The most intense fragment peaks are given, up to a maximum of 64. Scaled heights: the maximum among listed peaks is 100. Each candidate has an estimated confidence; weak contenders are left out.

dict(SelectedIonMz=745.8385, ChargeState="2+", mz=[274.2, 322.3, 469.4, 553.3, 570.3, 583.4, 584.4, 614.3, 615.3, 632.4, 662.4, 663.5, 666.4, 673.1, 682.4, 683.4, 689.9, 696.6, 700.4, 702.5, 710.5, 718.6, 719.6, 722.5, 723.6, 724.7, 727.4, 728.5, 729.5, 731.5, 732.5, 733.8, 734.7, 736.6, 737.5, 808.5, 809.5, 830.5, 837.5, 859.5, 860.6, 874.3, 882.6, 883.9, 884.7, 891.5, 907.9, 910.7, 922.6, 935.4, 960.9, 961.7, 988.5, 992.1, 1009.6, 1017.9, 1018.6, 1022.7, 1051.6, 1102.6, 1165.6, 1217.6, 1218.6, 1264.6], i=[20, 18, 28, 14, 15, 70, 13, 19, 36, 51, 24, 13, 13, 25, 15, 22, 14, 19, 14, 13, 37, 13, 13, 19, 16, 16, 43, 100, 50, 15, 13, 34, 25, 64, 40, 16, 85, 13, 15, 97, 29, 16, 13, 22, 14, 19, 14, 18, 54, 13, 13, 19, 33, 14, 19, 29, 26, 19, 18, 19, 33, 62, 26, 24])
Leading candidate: SWDNEIYNFFR
Estimated probability: 0.99
Modified residues: none | Elemental formula: C70H91N17O20 | Theoretical neutral mass: 1489.6626 Da | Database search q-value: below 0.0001 | Observed mass: 1489.662 Da
Peaks accounted for:
ion	m/z
y2	322.3
y3	469.4
y4	583.4
y6	859.5
y7	988.5
y8	1102.6
y9	1217.6
y10++	702.5
b2	274.2
b5	632.4
b5-H2O	614.3
b5-NH3	615.3
b6-H2O	727.4
parent-H2O++	736.6
y4 M+1	584.4
y6 M+1	860.6
y9 M+1	1218.6

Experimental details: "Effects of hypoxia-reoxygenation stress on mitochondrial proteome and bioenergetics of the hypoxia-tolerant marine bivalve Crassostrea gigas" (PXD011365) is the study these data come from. Species sampled: Magallana gigas. Sample conditions: material: gill mitochondria; extract: phosphoprotein-enriched mitochondrial proteins. Peptides were generated by digestion with trypsin. The fragment scans are low resolution (about ±0.5 m/z).